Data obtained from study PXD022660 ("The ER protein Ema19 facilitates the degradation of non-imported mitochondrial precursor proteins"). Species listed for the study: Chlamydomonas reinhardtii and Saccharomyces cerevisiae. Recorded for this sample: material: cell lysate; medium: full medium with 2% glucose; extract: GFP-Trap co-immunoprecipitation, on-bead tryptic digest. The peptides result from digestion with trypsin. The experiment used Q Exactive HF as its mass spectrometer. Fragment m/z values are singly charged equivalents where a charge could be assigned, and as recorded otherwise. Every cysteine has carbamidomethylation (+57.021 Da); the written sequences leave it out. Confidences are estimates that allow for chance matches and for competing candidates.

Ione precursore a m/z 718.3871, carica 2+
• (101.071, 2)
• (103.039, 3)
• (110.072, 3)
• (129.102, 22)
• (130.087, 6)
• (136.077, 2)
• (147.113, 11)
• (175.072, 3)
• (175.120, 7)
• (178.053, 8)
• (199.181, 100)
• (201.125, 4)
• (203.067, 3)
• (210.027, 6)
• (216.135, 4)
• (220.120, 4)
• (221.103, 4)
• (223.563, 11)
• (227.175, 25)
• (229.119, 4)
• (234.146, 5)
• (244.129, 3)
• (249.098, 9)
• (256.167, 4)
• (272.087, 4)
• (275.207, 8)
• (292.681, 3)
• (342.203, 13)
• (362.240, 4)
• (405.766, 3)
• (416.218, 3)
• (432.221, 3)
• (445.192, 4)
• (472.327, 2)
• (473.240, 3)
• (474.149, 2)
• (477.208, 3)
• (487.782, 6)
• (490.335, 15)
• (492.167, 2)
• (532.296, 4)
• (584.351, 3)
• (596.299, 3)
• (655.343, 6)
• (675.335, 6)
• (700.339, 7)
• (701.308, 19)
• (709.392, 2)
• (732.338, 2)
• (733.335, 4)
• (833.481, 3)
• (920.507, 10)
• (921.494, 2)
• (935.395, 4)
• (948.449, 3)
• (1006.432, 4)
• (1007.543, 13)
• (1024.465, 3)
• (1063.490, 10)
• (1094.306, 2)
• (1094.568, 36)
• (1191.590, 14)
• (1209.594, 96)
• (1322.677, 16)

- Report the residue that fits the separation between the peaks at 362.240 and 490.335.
  They sit 128.095 apart, and that matches lysine (K) (residue mass 128.095).

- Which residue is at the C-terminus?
  It is lysine (K).

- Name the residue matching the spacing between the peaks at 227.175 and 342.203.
  The two peaks differ by 115.028; this matches aspartate (D), residue mass 115.027.

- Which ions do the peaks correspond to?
  y(1)-H2O (129.102), y(1)-NH3 (130.087), y(1) (147.113), internal SS (175.072), a(2) (199.181), internal ID-CO (201.125), internal DS (203.067), internal KS (216.135), b(2) (227.175), internal ID (229.119), internal DK (244.129), y(2) (275.207), b(3) (342.203), y(3) (362.240), y(4)-H2O (472.327), y(4) (490.335), y(11)-H2O²⁺ (596.299), y(7) (833.481), y(8) (920.507), y(9) (1007.543), y(10) (1094.568), y(11)-H2O (1191.590), y(11) (1209.594), y(12) (1322.677)

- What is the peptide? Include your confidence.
  - IIDSSSDLDKSKK (99%)

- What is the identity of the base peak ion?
  Ion a(2) is the peak at m/z 199.181: the first 2 residues (II), charge 1+, minus CO.

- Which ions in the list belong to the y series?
  y1, y2, y3, y4, y7, y8, y9, y10, y11 and y12.

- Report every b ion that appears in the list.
  b2 and b3.

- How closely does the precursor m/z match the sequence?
  The m/z calculates to 718.3856, so the error is +2.1 ppm.